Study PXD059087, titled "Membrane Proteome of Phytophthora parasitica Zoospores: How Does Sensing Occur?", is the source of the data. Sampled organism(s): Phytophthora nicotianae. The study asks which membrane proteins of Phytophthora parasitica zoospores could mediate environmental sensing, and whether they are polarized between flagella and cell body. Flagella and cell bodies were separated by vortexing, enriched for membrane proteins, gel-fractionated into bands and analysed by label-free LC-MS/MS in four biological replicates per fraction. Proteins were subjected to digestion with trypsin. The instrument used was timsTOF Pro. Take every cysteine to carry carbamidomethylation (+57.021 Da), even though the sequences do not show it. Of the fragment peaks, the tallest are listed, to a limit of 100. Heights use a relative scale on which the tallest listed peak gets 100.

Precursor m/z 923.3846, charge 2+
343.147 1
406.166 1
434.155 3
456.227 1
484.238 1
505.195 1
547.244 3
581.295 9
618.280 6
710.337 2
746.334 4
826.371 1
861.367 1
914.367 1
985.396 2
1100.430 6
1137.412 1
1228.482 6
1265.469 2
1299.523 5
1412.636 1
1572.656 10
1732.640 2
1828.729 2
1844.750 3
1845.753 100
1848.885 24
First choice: LCCLAQDCDEPSYSK
Posterior probability: 99%
Other contenders: none
Mods: only the fixed ones; Calculated monoisotopic mass: 1844.7379 Da; Error: +9.1 ppm; Explained intensity: 83%; Bond coverage: 10 of 14; Species: Phytophthora nicotianae; Neutral mass: 1844.755 Da; Residues the ladder does not order: C8-D9, S12-K15
Labelled peaks: 406.166 is a3, 434.155 is b3, 484.238 is y4, 505.195 is int. CCLA, 547.244 is b4, 581.295 is y5, 618.280 is b5, 710.337 is y6, 746.334 is b6, 861.367 is b7, 914.367 is prec-H2O++, 985.396 is y8, 1100.430 is y9, 1228.482 is y10, 1265.469 is b10, 1299.523 is y11, 1572.656 is y13, 1732.640 is y14, 1845.753 is prec